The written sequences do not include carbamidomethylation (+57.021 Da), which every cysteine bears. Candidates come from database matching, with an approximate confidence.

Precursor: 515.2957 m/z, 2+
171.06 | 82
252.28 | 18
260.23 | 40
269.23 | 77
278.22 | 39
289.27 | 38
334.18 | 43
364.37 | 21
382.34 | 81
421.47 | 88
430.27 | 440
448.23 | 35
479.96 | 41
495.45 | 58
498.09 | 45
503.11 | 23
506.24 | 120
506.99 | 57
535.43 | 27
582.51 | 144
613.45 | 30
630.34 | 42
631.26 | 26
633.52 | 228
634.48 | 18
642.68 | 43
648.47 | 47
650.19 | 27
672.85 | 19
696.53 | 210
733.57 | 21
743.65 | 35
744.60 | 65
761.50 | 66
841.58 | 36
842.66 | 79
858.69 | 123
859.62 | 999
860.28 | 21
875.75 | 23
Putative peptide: AVYNSILNK(+8) [99%]
Matched intensity: 76%
Bond coverage: 7 of 8
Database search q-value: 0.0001
Neutral mass: 1028.577 Da
What each peak is:
mz,ion
171.06,b2
252.28,y2-NH3
269.23,y2
334.18,b3
364.37,y3-H2O
382.34,y3
421.47,y7-H2O^2+
430.27,b4-H2O or y7^2+
448.23,b4
479.96,y8^2+
495.45,y4
506.24,precursor-H2O^2+
535.43,b5
582.51,y5
630.34,b6-H2O
648.47,b6
696.53,y6
733.57,a7
743.65,b7-H2O
744.60,b7-NH3
761.50,b7
841.58,y7-H2O
859.62,y7

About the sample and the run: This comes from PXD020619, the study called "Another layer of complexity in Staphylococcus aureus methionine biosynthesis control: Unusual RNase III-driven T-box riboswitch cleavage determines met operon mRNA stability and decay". This one is from Staphylococcus aureus subsp. aureus str. Newman. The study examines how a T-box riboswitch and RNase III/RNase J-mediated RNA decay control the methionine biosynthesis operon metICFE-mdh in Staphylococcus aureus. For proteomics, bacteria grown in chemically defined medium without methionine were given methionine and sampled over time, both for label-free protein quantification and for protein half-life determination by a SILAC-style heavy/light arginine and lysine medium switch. The enzyme used for digestion was trypsin. How were the ions fragmented? By CID. Fragment m/z values are accurate only to about 0.5.